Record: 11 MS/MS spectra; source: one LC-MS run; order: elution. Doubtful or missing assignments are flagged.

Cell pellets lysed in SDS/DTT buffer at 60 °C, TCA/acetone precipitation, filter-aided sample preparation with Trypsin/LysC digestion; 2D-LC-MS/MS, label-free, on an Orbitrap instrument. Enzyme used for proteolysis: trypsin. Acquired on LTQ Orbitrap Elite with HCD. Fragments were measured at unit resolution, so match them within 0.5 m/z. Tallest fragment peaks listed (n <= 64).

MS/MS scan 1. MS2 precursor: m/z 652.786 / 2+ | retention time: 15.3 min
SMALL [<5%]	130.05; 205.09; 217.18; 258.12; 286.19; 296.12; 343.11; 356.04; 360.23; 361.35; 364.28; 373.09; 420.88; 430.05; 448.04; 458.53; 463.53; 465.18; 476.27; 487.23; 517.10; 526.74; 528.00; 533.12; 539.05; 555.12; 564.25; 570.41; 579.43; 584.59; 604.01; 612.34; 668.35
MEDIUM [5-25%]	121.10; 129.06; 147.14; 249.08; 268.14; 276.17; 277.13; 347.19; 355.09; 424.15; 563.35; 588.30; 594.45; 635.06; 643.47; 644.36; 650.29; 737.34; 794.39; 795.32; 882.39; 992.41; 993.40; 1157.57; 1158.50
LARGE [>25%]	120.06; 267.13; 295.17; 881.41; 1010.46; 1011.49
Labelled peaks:
147.14  y1 +K
276.17  y2 +Q(deam)
347.19  y3 +A
476.27  y4 +E
563.35  y5 +S
650.29  y6 +S
737.34  y7 +S
794.39  y8 +G
881.41  y9 +S
1010.46  y10 +E
1157.57  y11 +F
295.17  b2 +FF
424.15  b3 +E
1158.50  b11
129.06  y1-H2O
258.12  y2-H2O
992.41  y10-H2O
277.13  b2-H2O
267.13  a2
564.25  y5 iso1
795.32  y8 iso1
882.39  y9 iso1
1011.49  y10 iso1
Assignment: FFESGSSSEAQ(deam)K (prob. 0.99)
Elemental formula: C56H81N13O23 | Share of listed intensity explained: 61% | Backbone bonds with an ion: 11 of 11 | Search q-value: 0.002

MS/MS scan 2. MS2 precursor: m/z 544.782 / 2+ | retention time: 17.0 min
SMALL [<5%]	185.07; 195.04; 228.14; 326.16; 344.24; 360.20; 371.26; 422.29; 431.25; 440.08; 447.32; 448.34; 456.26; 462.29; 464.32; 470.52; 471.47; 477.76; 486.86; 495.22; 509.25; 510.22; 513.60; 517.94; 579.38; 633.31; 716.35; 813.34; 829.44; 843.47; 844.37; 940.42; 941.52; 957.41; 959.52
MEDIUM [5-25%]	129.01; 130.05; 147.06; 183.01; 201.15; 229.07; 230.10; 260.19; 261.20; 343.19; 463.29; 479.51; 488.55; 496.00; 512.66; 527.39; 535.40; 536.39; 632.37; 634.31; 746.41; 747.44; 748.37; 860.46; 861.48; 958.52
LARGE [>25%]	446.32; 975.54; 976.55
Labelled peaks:
147.06  y1 +K
260.19  y2 +L
446.32  y4 +GE
632.37  y6 +SV
746.41  y7 +N
861.48  y8 +N(deam)
431.25  y8++
975.54  y9 +N
488.55  y9++
228.14  b2 +IN
343.19  b3 +N(deam)
829.44  b8
371.26  y3-H2O
843.47  y8-H2O
957.41  y9-H2O
958.52  y9-NH3
326.16  b3-NH3
447.32  y4 iso1
633.31  y6 iso1
747.44  y7 iso1
959.52  y9-NH3 iso1
976.55  y9 iso1
Assignment: INN(deam)NSVGELK (prob. 0.80); alternatively IN(deam)NNSVGELK (prob. 0.15)

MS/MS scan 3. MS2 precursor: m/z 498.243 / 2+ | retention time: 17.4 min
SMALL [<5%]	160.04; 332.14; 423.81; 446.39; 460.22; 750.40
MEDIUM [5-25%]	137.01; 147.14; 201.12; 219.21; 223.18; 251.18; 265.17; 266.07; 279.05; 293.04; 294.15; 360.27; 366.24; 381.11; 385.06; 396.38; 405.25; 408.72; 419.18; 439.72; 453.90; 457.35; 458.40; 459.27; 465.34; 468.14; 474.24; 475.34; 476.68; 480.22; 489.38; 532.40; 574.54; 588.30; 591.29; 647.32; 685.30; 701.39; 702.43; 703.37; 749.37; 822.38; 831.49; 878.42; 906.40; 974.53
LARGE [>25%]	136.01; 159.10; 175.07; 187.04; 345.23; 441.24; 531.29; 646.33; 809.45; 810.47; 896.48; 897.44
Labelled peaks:
175.07  y1 +R
345.23  y3 +GI
474.24  y4 +E
531.29  y5 +G
646.33  y6 +D
809.45  y7 +Y
405.25  y7++
896.48  y8 +S
187.04  b2 +VS
465.34  b4 +YD
457.35  y4-NH3
396.38  y7-H2O++
878.42  y8-H2O
332.14  b3-H2O
159.10  a2
489.38  prec-H2O++
136.01  Imm-Y
532.40  y5 iso1
647.32  y6 iso1
810.47  y7 iso1
897.44  y8 iso1
Assignment: VSYDGEGIR (prob. 0.99)
Elemental formula: C42H66N12O16 | Share of listed intensity explained: 64% | Backbone bonds with an ion: 7 of 8 | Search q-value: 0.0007 | Specificity: one end was not made by the enzyme

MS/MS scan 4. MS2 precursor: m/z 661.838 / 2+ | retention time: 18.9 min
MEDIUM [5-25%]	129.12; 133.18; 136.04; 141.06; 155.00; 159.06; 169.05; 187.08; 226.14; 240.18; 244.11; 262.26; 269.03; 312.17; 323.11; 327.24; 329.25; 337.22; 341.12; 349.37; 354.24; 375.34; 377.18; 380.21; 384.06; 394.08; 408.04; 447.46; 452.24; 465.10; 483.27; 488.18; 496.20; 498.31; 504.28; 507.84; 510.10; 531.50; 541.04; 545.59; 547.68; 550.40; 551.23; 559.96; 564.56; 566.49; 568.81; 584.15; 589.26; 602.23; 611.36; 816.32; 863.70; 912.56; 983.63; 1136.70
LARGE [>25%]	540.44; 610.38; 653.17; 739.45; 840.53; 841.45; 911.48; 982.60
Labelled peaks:
329.25  y3 +GPR
610.38  y6 +PAI
739.45  y7 +E
840.53  y8 +T
911.48  y9 +A
982.60  y10 +A
540.44  y11++ +P
1136.70  y12 +G
568.81  y12++
187.08  b2 +GE
244.11  b3 +G
341.12  b4 +P
483.27  b6 +AA
312.17  y3-NH3
447.46  y9-H2O++
531.50  y11-H2O++
169.05  b2-H2O
226.14  b3-H2O
323.11  b4-H2O
159.06  a2
653.17  prec-H2O++
611.36  y6 iso1
841.45  y8 iso1
912.56  y9 iso1
983.63  y10 iso1
Assignment: GEGPAATEPAIGPR (prob. 0.99)
Elemental formula: C56H91N17O20 | Share of listed intensity explained: 66% | Backbone bonds with an ion: 8 of 13 | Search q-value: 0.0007 | Specificity: one end was not made by the enzyme

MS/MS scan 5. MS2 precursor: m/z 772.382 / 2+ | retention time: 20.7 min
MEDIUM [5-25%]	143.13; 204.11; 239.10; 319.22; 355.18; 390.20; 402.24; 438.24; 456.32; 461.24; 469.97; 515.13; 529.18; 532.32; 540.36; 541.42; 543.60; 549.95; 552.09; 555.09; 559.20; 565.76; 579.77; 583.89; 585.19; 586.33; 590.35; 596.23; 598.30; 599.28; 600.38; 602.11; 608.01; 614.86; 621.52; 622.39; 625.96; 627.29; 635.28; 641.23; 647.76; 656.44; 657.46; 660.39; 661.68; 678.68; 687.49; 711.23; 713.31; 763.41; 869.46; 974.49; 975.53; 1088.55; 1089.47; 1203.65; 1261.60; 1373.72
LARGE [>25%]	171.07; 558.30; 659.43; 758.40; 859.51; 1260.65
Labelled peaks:
204.11  y2 +GK
319.22  y3 +D
390.20  y4 +A
461.24  y5 +A
558.30  y6 +P
659.43  y7 +T
758.40  y8 +V
859.51  y9 +T
974.49  y10 +D
1088.55  y11 +N
1203.65  y12 +D
1260.65  y13 +G
1373.72  y14 +L
687.49  y14++
171.07  b2 +VA
456.32  b5 +LGD
540.36  y6-H2O
438.24  b5-H2O
143.13  a2
763.41  prec-H2O++
559.20  y6 iso1
660.39  y7 iso1
1261.60  y13 iso1
Assignment: VALGDNDTVTPAADGK (prob. 0.99)
Elemental formula: C64H106N18O26 | Share of listed intensity explained: 59% | Backbone bonds with an ion: 13 of 15 | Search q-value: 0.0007 | Specificity: one end was not made by the enzyme

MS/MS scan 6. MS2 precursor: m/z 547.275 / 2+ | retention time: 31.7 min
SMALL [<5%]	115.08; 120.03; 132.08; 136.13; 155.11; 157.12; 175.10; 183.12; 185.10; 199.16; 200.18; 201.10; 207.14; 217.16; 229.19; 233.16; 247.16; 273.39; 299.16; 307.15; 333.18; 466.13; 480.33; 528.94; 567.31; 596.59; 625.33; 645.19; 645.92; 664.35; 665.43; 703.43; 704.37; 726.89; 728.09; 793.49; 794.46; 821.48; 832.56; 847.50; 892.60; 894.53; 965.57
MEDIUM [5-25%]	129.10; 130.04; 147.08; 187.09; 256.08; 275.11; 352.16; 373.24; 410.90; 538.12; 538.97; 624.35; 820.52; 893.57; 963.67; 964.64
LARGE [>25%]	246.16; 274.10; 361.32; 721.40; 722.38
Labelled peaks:
466.13  y4
567.31  y5 +T
624.35  y6 +G
721.40  y7 +P
361.32  y7++
820.52  y8 +V
410.90  y8++
274.10  b2 +SW
373.24  b3 +V
157.12  y1-H2O
703.43  y7-H2O
704.37  y7-NH3
256.08  b2-H2O
246.16  a2
538.12  prec-H2O++
120.03  Imm-F
625.33  y6 iso1
722.38  y7 iso1
821.48  y8 iso1
Assignment: SWVPGTFSGR (prob. 0.99)
Elemental formula: C50H72N14O14 | Share of listed intensity explained: 69% | Backbone bonds with an ion: 5 of 9 | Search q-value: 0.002 | Specificity: one end was not made by the enzyme

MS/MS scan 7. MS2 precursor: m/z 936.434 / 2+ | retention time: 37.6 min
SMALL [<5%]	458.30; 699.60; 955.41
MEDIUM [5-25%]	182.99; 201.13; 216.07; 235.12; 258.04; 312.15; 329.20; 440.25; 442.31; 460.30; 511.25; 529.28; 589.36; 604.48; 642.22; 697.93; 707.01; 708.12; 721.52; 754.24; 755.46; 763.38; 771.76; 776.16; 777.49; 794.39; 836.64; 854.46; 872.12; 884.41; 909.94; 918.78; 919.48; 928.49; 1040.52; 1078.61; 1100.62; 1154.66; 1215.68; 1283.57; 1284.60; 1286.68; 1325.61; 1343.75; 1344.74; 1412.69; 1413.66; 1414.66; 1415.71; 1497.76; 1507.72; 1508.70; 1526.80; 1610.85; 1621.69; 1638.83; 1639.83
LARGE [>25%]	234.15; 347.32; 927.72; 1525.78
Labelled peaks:
234.15  y2 +SK
347.32  y3 +I
460.30  y4 +L
589.36  y5 +E
1078.61  y10
1215.68  y11 +D(na)
1286.68  y12 +A
1343.75  y13 +G
1414.66  y14 +A
836.64  y16++ +EQ
872.12  y17++ +A
201.13  b2 +EA
458.30  b4 +EQ
529.28  b5 +A
794.39  b8 +GAD(na)
1040.52  b10 +FV
1154.66  b12 +GG
1283.57  b13 +E
1412.69  b14 +E
1525.78  b15 +L
1638.83  b16 +I
442.31  y4-H2O
1325.61  y13-H2O
312.15  b3-H2O
440.25  b4-H2O
511.25  b5-H2O
777.49  b8-NH3
1507.72  b15-H2O
1621.69  b16-NH3
1497.76  a15
1610.85  a16
927.72  prec-H2O++
1284.60  b13 iso1
1344.74  y13 iso1
1413.66  b14 iso1
1415.71  y14 iso1
1526.80  b15 iso1
1639.83  b16 iso1
Assignment: EAEQAGADFVGGEELISK + a sodium ion in place of a proton (+21.982 Da) (site open) (prob. 0.90)

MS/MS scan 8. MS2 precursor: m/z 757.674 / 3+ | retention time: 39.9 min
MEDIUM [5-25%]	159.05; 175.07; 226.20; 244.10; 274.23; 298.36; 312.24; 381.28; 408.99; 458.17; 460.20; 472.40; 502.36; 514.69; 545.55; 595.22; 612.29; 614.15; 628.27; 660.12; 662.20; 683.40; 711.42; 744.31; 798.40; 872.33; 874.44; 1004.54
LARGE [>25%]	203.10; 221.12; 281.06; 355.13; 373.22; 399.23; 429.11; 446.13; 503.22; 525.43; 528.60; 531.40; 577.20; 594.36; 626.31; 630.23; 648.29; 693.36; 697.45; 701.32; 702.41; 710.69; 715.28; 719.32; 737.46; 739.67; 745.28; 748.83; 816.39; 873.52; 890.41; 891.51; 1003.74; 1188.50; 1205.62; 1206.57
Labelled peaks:
221.12  y2 +TT
159.05  b2 +TG
577.20  b6
648.29  b7 +A
719.32  b8 +A
890.41  b10 +GN
502.36  b11++ +L
1205.62  b13 +SD
660.12  b14++ +L
710.69  b15++ +T
630.23  b7-H2O
872.33  b10-H2O
594.36  b13-H2O++
873.52  b19-H2O++
701.32  b8-H2O or b15-H2O++
891.51  b10 iso1
1206.57  b13 iso1
Assignment: TGTSDDAAGNLSDLTAGDTVSTTT (prob. 0.90)
Elemental formula: C89H147N25O44 | Share of listed intensity explained: 36% | Backbone bonds with an ion: 10 of 23 | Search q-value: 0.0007 | Specificity: one end was not made by the enzyme

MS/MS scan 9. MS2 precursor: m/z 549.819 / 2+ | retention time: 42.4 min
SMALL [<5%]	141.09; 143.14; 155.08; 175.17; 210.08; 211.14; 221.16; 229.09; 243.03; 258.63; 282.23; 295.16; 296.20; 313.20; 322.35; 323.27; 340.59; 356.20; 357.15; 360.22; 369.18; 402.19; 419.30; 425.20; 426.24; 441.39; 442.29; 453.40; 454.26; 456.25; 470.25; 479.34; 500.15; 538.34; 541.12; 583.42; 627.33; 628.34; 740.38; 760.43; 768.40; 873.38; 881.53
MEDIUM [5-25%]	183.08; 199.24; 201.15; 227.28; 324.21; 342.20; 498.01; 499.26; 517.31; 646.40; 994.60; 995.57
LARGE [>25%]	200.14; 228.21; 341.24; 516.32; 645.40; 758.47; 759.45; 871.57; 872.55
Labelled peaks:
175.17  y1 +R
419.30  y3 +PF
516.32  y4 +P
258.63  y4++
645.40  y5 +Q(deam)
758.47  y6 +L
871.57  y7 +I
228.21  b2 +NL
341.24  b3 +I
454.26  b4 +L
499.26  y4-NH3
627.33  y5-H2O
324.21  b3-NH3
200.14  a2
313.20  a3
500.15  y4-NH3 iso1
517.31  y4 iso1
646.40  y5 iso1
759.45  y6 iso1
872.55  y7 iso1
Assignment: NLILQ(deam)PPFR (prob. 0.99)
Elemental formula: C52H83N13O13 | Share of listed intensity explained: 83% | Backbone bonds with an ion: 6 of 8 | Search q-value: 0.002

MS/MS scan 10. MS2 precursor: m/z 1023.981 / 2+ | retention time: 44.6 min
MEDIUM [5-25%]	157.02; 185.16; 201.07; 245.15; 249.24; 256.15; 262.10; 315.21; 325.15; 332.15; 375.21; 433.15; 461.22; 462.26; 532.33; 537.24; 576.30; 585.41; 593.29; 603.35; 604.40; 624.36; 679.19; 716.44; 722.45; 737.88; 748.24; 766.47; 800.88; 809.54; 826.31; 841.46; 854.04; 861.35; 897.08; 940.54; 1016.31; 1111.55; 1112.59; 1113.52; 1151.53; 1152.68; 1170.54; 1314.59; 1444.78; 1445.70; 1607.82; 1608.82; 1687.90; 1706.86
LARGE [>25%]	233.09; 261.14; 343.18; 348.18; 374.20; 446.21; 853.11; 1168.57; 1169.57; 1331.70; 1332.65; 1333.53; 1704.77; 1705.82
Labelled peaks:
332.15  y3 +NAK
446.21  y4 +N
593.29  y5 +F
722.45  y6 +E
940.54  y7 +W(diox)
1111.55  y9 +GN
1168.57  y10 +G
1331.70  y11 +Y
1444.78  y12 +I
1607.82  y13 +Y
1704.77  y14 +P
853.11  y14++
256.15  b3 +AAI
343.18  b4 +S
603.35  b6 +PY
716.44  b7 +I
201.07  y2-NH3
576.30  y5-NH3
1151.53  y10-NH3
1314.59  y11-NH3
325.15  b4-H2O
585.41  b6-H2O
861.35  b8-H2O
315.21  a4 or y3-NH3
1112.59  y9 iso1
1152.68  y10-NH3 iso1
1169.57  y10 iso1
1332.65  y11 iso1
1445.70  y12 iso1
1608.82  y13 iso1
1705.82  y14 iso1
Assignment: AAISPYIYGGNW(diox)EFNNAK (prob. 0.90)
Elemental formula: C94H131N23O29 | Share of listed intensity explained: 61% | Backbone bonds with an ion: 12 of 17 | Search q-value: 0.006

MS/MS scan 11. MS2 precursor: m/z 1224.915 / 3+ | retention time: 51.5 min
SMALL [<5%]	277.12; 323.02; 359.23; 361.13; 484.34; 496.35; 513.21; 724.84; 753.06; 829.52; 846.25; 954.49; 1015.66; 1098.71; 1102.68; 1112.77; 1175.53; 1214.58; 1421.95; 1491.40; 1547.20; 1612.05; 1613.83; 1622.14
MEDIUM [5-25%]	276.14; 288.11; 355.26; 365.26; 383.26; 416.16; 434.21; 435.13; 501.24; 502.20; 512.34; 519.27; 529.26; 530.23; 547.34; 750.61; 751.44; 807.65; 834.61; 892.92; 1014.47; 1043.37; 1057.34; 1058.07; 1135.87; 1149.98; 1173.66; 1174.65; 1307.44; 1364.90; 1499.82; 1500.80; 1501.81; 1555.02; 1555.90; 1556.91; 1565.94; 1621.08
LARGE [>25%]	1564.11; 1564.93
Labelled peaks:
383.26  y3 +HVK
496.35  y4 +L
1173.66  y11
1499.82  y14 +PTQ
750.61  y14++
1613.83  y15 +N
807.65  y15++
1057.34  y19++
1307.44  y23++
1364.90  y24++ +D
1564.11  y28++
434.21  b4
547.34  b5 +I
365.26  y3-H2O
1098.71  y10-H2O
288.11  b3-H2O
416.16  b4-H2O
529.26  b5-H2O
530.23  b5-NH3
519.27  a5
435.13  b4 iso1
1500.80  y14 iso1
Assignment: GTFQIPSTIDWEGQPDTWNPTQGYTGNANLHVK (prob. 0.90)
Elemental formula: C164H238N44O53 | Share of listed intensity explained: 44% | Backbone bonds with an ion: 10 of 32 | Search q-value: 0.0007 | Specificity: one end was not made by the enzyme